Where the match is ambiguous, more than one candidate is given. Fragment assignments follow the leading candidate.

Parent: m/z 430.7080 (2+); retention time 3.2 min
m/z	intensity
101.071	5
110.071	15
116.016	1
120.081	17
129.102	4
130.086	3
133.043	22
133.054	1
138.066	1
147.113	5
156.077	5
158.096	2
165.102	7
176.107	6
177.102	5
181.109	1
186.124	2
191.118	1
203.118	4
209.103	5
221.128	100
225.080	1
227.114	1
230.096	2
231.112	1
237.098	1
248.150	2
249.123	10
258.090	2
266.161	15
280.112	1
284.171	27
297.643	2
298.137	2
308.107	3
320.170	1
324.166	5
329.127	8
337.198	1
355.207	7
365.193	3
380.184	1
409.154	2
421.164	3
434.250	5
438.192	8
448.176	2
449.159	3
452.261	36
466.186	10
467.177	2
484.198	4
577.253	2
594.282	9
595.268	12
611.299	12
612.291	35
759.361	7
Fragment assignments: 110.071 imm H | 120.081 imm F | 129.102 y1-H2O | 130.086 y1-NH3 | 133.043 imm C(cam) | 147.113 y1 | 181.109 internal AH-CO | 209.103 internal AH | 221.128 a2 | 230.096 internal C(cam)P-CO | 231.112 b2-H2O | 249.123 b2 | 258.090 internal C(cam)P | 266.161 y2-H2O | 280.112 internal FC(cam)-CO | 284.171 y2 | 298.137 y5-NH3++ | 308.107 internal FC(cam) | 329.127 internal C(cam)PA | 337.198 y3-H2O | 355.207 y3 | 380.184 y6++ | 409.154 b3 | 434.250 y4-H2O | 452.261 y4 | 466.186 internal C(cam)PAH | 595.268 y5-NH3 | 612.291 y5 | 759.361 y6
Top hit: TFC(cam)PAHK - firm, 99%
Chemical formula: C38H57N11O10S; Share of listed intensity explained: 78%; Bonds covered: 6 of 6; Measured neutral mass: 859.401 Da

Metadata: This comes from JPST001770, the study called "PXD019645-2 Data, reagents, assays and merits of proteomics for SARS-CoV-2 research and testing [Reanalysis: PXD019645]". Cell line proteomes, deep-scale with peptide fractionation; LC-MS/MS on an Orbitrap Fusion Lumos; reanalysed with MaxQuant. Peptides were generated by digestion with trypsin. The mass spectrometer used for acquisition was Orbitrap Fusion Lumos.